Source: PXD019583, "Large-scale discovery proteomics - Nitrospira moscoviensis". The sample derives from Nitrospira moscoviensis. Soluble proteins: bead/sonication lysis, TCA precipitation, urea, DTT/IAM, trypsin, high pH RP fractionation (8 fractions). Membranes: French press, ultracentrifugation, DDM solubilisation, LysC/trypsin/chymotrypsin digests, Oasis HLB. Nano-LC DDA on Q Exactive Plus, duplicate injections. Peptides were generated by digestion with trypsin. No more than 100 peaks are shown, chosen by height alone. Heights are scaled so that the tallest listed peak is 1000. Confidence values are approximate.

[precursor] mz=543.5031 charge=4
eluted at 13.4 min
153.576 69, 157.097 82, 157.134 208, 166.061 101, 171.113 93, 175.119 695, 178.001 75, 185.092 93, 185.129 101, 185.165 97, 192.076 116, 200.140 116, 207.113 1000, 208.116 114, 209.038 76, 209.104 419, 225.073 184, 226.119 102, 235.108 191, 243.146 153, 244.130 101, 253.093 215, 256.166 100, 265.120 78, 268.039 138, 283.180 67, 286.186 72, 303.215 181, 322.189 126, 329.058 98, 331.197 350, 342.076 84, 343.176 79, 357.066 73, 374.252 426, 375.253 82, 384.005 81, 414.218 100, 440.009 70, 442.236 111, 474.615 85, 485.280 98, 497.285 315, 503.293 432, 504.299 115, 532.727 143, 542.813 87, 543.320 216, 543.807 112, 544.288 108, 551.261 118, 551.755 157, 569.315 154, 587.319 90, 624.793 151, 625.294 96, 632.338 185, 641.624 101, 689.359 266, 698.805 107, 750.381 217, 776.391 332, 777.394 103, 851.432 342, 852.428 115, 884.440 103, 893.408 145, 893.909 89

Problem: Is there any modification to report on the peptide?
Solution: Yes (oxidation on M11).

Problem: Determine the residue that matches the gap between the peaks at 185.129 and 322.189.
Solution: The distance between the peaks is 137.060, which fits the residue mass of histidine (H), 137.059.

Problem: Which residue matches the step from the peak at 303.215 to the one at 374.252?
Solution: Observed 71.037, residue mass 71.037, matched to alanine (A).

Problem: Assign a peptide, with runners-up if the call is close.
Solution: IAHDTERDYFM[Oxidation]SGEEAKR
Confidence: 99%
Other candidates: none in contention

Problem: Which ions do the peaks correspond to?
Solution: [(175.119, "y_1"), (503.293, "y_4"), (374.252, "y_3"), (776.391, "y_7"), (689.359, "y_6"), (157.134, "a_2"), (632.338, "y_5"), (303.215, "y_2"), (243.146, "y_4-H2O^2+"), (624.793, "b_10^2+"), (322.189, "b_3"), (551.261, "b_9^2+"), (504.299, "y_4 isotope"), (777.394, "y_7 isotope"), (185.129, "b_2"), (485.280, "y_4-H2O"), (625.294, "b_10^2+ isotope"), (375.253, "y_3 isotope"), (286.186, "y_2-NH3")]
Probably co-isolated: SFTYQQPSK (2+, m/z 543.27): b_2 235.108, y_3 331.197, y_5 587.319, y_6 750.381, y_7 851.432